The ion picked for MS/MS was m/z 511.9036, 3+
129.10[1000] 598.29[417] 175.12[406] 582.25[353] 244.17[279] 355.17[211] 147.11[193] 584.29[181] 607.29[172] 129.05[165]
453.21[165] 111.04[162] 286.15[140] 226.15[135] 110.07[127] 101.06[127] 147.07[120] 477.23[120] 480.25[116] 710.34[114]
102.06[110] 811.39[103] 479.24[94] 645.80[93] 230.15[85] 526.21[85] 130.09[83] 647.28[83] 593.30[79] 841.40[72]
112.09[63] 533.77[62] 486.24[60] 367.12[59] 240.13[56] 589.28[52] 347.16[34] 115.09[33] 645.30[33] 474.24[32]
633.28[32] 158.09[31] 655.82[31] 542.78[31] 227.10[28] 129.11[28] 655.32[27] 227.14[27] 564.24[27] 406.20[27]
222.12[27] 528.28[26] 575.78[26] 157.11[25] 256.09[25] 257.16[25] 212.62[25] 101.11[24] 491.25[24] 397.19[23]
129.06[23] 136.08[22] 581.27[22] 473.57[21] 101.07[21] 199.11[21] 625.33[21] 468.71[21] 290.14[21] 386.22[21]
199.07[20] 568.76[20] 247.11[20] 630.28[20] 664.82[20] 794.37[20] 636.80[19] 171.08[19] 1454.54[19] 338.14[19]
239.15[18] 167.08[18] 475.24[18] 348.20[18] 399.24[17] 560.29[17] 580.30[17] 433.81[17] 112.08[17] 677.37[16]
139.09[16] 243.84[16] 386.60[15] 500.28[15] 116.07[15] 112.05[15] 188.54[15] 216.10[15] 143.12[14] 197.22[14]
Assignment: KQS[Phospho]EGLTKEYDR - 99%
PTMs: phosphorylation on S3
Formula: C61H101N18O26P
Explained intensity: 24%
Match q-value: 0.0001
Precursor neutral mass: 1532.689 Da
Order not fixed by the main ion series: K1-Q2, S3-E4, G5-L6, T7-K8
Explained peaks: 101.07 imm(Q) | 101.11 a1 | 102.06 imm(E) | 112.09 imm(R-NH3) | 129.11 imm(R) | 136.08 imm(Y) | 157.11 y1-H2O | 158.09 y1-NH3 | 175.12 y1 | 239.15 b2-H2O | 240.13 b2-NH3 | 257.16 b2 | 290.14 y2 | 347.16 y5-NH3²⁺ | 397.19 y6-H2O²⁺ | 406.20 y6²⁺ | 453.21 y3 | 479.24 parent-H3PO4³⁺ | 491.25 y8²⁺ | 564.24 y4-H2O | 582.25 y4 | 625.33 b6-H3PO4 | 794.37 y6-NH3 | 811.39 y6

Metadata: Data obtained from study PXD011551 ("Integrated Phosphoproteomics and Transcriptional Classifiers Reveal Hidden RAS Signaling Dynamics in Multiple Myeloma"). Organism of origin: Homo sapiens. Cells lysed in guanidine HCl, trypsin digested, desalted on C18, phosphopeptides enriched by Fe3+-IMAC; nanoLC 3.5 h gradient on C18, Q Exactive Plus, data-dependent HCD, label-free. Experimental condition: health: multiple myeloma; strain: AMO-1; extract: phosphopeptide enrichment (Fe3+-IMAC). The digest was prepared with trypsin. Spectra from Q Exactive Plus, fragmentation method HCD.